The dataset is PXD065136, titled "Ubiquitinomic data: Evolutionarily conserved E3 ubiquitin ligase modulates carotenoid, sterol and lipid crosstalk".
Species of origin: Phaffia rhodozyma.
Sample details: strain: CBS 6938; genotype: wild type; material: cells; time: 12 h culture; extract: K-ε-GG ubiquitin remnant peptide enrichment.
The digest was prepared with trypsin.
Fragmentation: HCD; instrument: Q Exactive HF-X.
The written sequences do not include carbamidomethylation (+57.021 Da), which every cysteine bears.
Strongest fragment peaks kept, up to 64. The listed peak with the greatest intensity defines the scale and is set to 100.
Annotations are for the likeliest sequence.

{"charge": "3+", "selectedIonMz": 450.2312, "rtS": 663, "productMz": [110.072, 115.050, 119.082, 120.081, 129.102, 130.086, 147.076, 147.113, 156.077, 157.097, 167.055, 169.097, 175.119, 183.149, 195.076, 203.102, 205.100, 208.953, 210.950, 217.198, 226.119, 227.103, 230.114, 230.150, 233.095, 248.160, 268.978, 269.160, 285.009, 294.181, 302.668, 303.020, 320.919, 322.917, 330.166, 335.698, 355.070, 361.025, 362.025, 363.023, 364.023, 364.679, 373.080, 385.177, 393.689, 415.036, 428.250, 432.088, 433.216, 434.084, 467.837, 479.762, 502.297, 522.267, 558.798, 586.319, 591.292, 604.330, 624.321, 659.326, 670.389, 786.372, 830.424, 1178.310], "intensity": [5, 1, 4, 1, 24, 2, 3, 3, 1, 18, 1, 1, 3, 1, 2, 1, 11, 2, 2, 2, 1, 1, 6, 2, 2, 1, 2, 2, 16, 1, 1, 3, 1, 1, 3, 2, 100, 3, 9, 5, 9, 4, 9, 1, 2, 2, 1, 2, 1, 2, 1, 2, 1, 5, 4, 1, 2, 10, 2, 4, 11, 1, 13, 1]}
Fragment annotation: 147.113 (y1 +K) | 248.160 (y2 +T) | 604.330 (y6) | 302.668 (y6^2+) | 830.424 (y8 +PE) | 479.762 (y9^2+ +K) | 558.798 (y11^2+ +GT) | 624.321 (y12^2+ +M) | 233.095 (b2 +TM) | 129.102 (y1-18) | 130.086 (y1-17) | 230.150 (y2-18) | 586.319 (y6-18) | 205.100 (a2)
Call: TMGTKPEPGTTTK (99%)
Modified residues: none | Molecular formula: C56H97N15O21S | Theoretical neutral mass: 1347.6704 Da | Precursor error: +1.0 ppm | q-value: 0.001 | Protein: Iron/ascorbate family oxidoreductases (A0A0F7SU30) | Location: 311-323 | Precursor neutral mass: 1347.672 Da | Order not fixed by the main ion series: G3-T4, P6-E7, P8-T11